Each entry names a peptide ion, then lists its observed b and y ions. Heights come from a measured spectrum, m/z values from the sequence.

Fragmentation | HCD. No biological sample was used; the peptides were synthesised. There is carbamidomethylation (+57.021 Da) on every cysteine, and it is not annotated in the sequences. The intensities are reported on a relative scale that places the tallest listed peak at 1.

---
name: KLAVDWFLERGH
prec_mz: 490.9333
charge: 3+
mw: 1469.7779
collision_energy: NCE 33
m_z: [156.077, 185.103, 213.098, 242.186, 249.625, 306.167, 313.223, 357.203, 369.199, 379.701, 412.292, 472.741, 498.242, 527.319, 530.254, 579.788, 611.326, 615.307, 658.362, 671.849, 713.398, 758.394, 860.466, 944.474, 1059.501, 1158.569]
y: [0.350, 0.020, 0.090, 0.060, 0.010, 0.210, 0.040, 0.020, 0.160, 0.140, 0.060, 0.140, 0.560, 0.210, 0.150, 0.100, 1.000, 0.160, 0.020, 0.090, 0.170, 0.480, 0.050, 0.130, 0.170, 0.030]
ion: ["y1", "y3^2+", "y2", "b2", "y4^2+", "y5^2+", "b3", "b6^2+", "y3", "y6^2+", "b4", "y7^2+", "y4", "b5", "y8^2+", "y9^2+", "y5", "y10^2+", "b11^2+", "y11^2+", "b6", "y6", "b7", "y7", "y8", "y9"]

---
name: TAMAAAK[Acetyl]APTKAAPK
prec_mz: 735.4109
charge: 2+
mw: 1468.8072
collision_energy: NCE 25
m_z: [173.092, 244.166, 304.133, 375.170, 446.207, 517.244, 548.330, 583.848, 649.368, 687.349, 712.435, 758.387, 783.472, 953.578, 1024.615, 1166.689, 1226.656]
y: [0.060, 0.860, 0.130, 0.120, 0.100, 0.110, 0.090, 0.370, 0.220, 0.240, 0.670, 0.210, 0.670, 0.410, 0.440, 0.110, 1.000]
ion: ["b2", "y2", "b3", "b4", "b5", "b6", "y11^2+", "y12^2+", "y13^2+", "b7", "y7", "b8", "y8", "y9", "y10", "y12", "b13"]

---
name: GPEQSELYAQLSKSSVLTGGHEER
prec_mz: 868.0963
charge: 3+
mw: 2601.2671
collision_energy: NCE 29
m_z: [155.081, 175.119, 284.124, 304.162, 412.183, 627.284, 628.257, 684.306, 693.852, 750.394, 785.354, 814.424, 849.942, 898.438, 931.474, 988.016, 997.506, 1052.537, 1084.538, 1085.542, 1096.053, 1160.082, 1171.570, 1216.584, 1224.604, 1299.665, 1386.697, 1499.781]
y: [0.439, 0.439, 0.439, 0.122, 0.268, 0.195, 0.122, 0.439, 0.219, 0.146, 0.634, 0.122, 0.561, 0.610, 0.829, 0.439, 0.268, 0.512, 0.317, 0.195, 1.000, 0.293, 0.585, 0.244, 0.219, 0.171, 0.244, 0.146]
ion: ["b2", "y1", "b3", "y2", "b4", "y5", "b6", "y6", "y13^2+", "y14^2+", "y7", "y15^2+", "y16^2+", "y8", "y17^2+", "y18^2+", "y9", "y19^2+", "y10", "b21^2+", "y20^2+", "y21^2+", "y11", "b11", "y22^2+", "y12", "y13", "y14"]

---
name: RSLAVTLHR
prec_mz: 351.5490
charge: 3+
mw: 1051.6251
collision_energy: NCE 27
m_z: [156.593, 175.119, 213.135, 214.634, 244.140, 263.658, 312.178, 314.692, 357.224, 425.262, 428.262, 526.310, 527.330, 625.378, 628.378, 696.415, 741.462]
y: [0.060, 0.200, 0.060, 0.010, 0.040, 0.110, 0.390, 0.020, 0.260, 0.410, 1.000, 0.760, 0.460, 0.090, 0.110, 0.010, 0.020]
ion: ["y2^2+", "y1", "y3^2+", "b4^2+", "b2", "y4^2+", "y2", "b6^2+", "b3", "y3", "b4", "y4", "b5", "y5", "b6", "y6", "b7"]

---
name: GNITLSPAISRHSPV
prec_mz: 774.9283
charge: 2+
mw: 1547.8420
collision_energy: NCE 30
m_z: [172.072, 215.139, 285.156, 302.171, 386.203, 482.272, 499.287, 525.788, 582.330, 586.320, 632.854, 667.862, 682.363, 689.396, 795.447, 866.484, 963.537, 1050.569, 1163.653, 1264.701, 1334.718]
y: [0.200, 0.540, 0.180, 0.070, 0.290, 0.150, 0.120, 0.220, 0.060, 0.140, 0.110, 0.170, 0.130, 0.070, 0.070, 0.050, 1.000, 0.870, 0.300, 0.240, 0.150]
ion: ["b2", "y2", "b3", "y3", "b4", "y9^2+", "b5", "y10^2+", "y11^2+", "b6", "y12^2+", "b13^2+", "y6", "y13^2+", "y7", "y8", "y9", "y10", "y11", "y12", "b13"]

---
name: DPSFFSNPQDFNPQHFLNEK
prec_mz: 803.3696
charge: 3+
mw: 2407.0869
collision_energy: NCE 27
m_z: [147.113, 213.087, 276.155, 300.119, 390.198, 394.208, 447.187, 503.282, 506.764, 563.786, 594.256, 637.320, 650.351, 681.288, 694.833, 758.863, 787.410, 795.331, 807.389, 864.410, 907.926, 915.468, 981.461, 1012.521, 1020.442, 1054.995, 1098.511, 1126.564, 1135.469, 1273.632, 1282.537, 1388.659, 1613.771]
y: [0.060, 0.230, 0.030, 0.370, 0.090, 0.020, 0.140, 0.060, 0.140, 0.030, 0.180, 0.090, 0.110, 0.090, 0.040, 0.030, 0.090, 0.070, 1.000, 0.230, 0.590, 0.010, 0.820, 0.270, 0.010, 0.350, 0.260, 0.080, 0.030, 0.070, 0.010, 0.050, 0.040]
ion: ["y1", "b2", "y2", "b3", "y3", "y6^2+", "b4", "y4", "y8^2+", "y9^2+", "b5", "y10^2+", "y5", "b6", "y11^2+", "y12^2+", "y6", "b7", "y13^2+", "y14^2+", "y15^2+", "y7", "y16^2+", "y8", "b9", "y17^2+", "y18^2+", "y9", "b10", "y10", "b11", "y11", "y13"]

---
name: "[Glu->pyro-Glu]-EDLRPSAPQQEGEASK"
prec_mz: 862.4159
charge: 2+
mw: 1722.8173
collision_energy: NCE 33
m_z: [147.113, 234.145, 305.182, 340.150, 424.717, 434.225, 487.233, 488.746, 491.246, 496.251, 552.775, 593.304, 614.794, 617.297, 620.289, 645.807, 680.336, 692.844, 710.329, 748.347, 749.386, 751.373, 848.426, 876.406, 973.458, 976.485, 1044.496, 1104.543, 1131.528, 1228.580, 1233.586, 1290.607, 1419.650, 1490.687, 1577.719]
y: [0.420, 0.900, 0.690, 0.030, 0.020, 0.110, 0.020, 0.060, 0.470, 0.500, 0.060, 0.010, 0.050, 0.090, 0.210, 0.030, 0.120, 0.030, 0.020, 0.080, 0.520, 1.000, 0.050, 0.020, 0.220, 0.350, 0.040, 0.220, 0.010, 0.110, 0.200, 0.090, 0.240, 0.100, 0.060]
ion: ["y1", "y2", "y3", "b3", "b8^2+", "y4", "y9^2+", "b9^2+", "y5", "b4", "b10^2+", "b5", "y12^2+", "b11^2+", "y6", "b12^2+", "b6", "y13^2+", "b13^2+", "y7", "y14^2+", "b7", "b8", "y8", "y9", "b9", "y10", "b10", "y11", "y12", "b11", "b12", "b13", "b14", "b15"]

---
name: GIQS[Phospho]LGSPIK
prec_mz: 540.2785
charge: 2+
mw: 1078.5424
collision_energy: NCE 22
m_z: [147.113, 171.113, 260.197, 299.171, 357.250, 444.282, 455.226, 501.303, 511.768, 614.387, 781.386, 909.444, 933.444]
y: [0.200, 0.240, 0.030, 0.200, 0.230, 0.120, 1.000, 0.680, 0.140, 0.090, 0.410, 0.310, 0.040]
ion: ["y1", "b2", "y2", "b3", "y3", "y4", "y8^2+", "y5", "y9^2+", "y6", "y7", "y8", "b9"]

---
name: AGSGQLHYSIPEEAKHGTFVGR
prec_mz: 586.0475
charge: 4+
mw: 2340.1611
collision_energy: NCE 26
m_z: [129.066, 216.098, 387.206, 443.230, 451.212, 478.277, 480.925, 486.772, 507.754, 551.294, 556.280, 564.290, 609.976, 615.815, 636.346, 647.671, 651.321, 664.341, 690.357, 709.364, 720.883, 738.375, 757.382, 764.399, 773.405, 814.384, 845.931, 901.416, 914.460, 1014.500]
y: [0.100, 0.040, 0.080, 0.700, 0.040, 0.010, 0.020, 0.030, 0.030, 0.060, 0.020, 0.040, 0.040, 0.050, 0.050, 0.050, 0.010, 1.000, 0.030, 0.160, 0.030, 0.550, 0.580, 0.040, 0.070, 0.020, 0.050, 0.090, 0.020, 0.110]
ion: ["b2", "b3", "y7^2+", "y12^3+", "b9^2+", "y4", "y13^3+", "y9^2+", "b10^2+", "y10^2+", "b11^2+", "y15^3+", "y16^3+", "y11^2+", "y6", "y17^3+", "b7", "y12^2+", "y18^3+", "y19^3+", "y13^2+", "y20^3+", "y21^3+", "y14^2+", "y7", "b8", "y15^2+", "b9", "y16^2+", "b10"]

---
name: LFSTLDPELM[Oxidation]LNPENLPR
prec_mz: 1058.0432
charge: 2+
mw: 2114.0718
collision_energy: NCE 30
m_z: [175.119, 261.160, 272.172, 348.192, 385.256, 449.239, 499.299, 562.324, 606.824, 628.341, 677.350, 719.872, 725.394, 777.385, 839.437, 903.446, 952.521, 1016.530, 1099.556, 1163.565, 1212.641, 1276.649, 1341.683, 1390.692, 1438.736, 1553.763, 1666.847]
y: [0.040, 0.030, 0.460, 0.050, 0.140, 0.220, 0.170, 0.060, 0.030, 0.050, 0.290, 0.560, 1.000, 0.020, 0.460, 0.060, 0.250, 0.070, 0.260, 0.040, 0.180, 0.040, 0.050, 0.030, 0.950, 0.260, 0.030]
ion: ["y1", "b2", "y2", "b3", "y3", "b4", "y4", "b5", "y10^2+", "y5", "b6", "y12^2+", "y6", "y13^2+", "y7", "b8", "y8", "b9", "y9", "b10", "y10", "b11", "y11", "b12", "y12", "y13", "y14"]

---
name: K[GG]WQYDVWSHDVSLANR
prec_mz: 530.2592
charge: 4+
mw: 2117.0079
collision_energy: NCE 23
m_z: [175.119, 180.603, 237.145, 279.145, 280.661, 289.162, 360.199, 395.532, 418.190, 428.555, 429.224, 456.238, 467.725, 473.283, 499.754, 521.251, 557.283, 560.315, 560.764, 592.794, 642.328, 659.383, 699.842, 720.346, 730.323, 774.410, 779.857, 781.373, 823.373, 835.373, 879.915, 934.442]
y: [0.020, 0.020, 0.050, 0.030, 0.020, 0.050, 0.320, 0.070, 0.190, 0.060, 0.110, 0.110, 0.070, 0.140, 0.230, 0.060, 0.200, 0.130, 0.020, 1.000, 0.400, 0.020, 0.380, 0.050, 0.060, 0.050, 0.100, 0.290, 0.230, 0.340, 0.050, 0.100]
ion: ["y1", "y3^2+", "y4^2+", "b3^2+", "y5^2+", "y2", "y3", "y10^3+", "b5^2+", "y11^3+", "b2", "y8^2+", "b6^2+", "y4", "y9^2+", "y13^3+", "b3", "y5", "b7^2+", "y10^2+", "y11^2+", "y6", "y12^2+", "b4", "b10^2+", "y7", "b11^2+", "y13^2+", "b12^2+", "b5", "b13^2+", "b6"]

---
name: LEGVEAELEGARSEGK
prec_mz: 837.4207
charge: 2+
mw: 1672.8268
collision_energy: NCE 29
m_z: [147.113, 204.134, 243.134, 300.155, 399.224, 528.266, 573.791, 576.310, 599.304, 638.312, 647.347, 704.369, 716.357, 728.346, 780.879, 833.411, 946.495, 1075.538, 1146.575, 1275.618, 1431.707, 1470.707]
y: [0.060, 0.620, 0.420, 0.440, 0.180, 0.070, 0.060, 0.080, 0.090, 0.110, 0.070, 0.550, 1.000, 0.060, 0.300, 0.420, 0.620, 0.520, 0.730, 0.960, 0.180, 0.080]
ion: ["y1", "y2", "b2", "b3", "b4", "b5", "y11^2+", "y5", "b6", "y12^2+", "y6", "y7", "y14^2+", "b7", "y15^2+", "y8", "y9", "y10", "y11", "y12", "y14", "b14"]

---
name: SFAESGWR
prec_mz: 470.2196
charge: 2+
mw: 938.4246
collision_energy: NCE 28
m_z: [175.119, 235.108, 306.145, 418.220, 426.704, 435.187, 505.252, 634.294, 705.331, 852.400]
y: [0.020, 0.340, 0.090, 0.060, 0.030, 0.010, 0.280, 0.290, 1.000, 0.010]
ion: ["y1", "b2", "b3", "y3", "y7^2+", "b4", "y4", "y5", "y6", "y7"]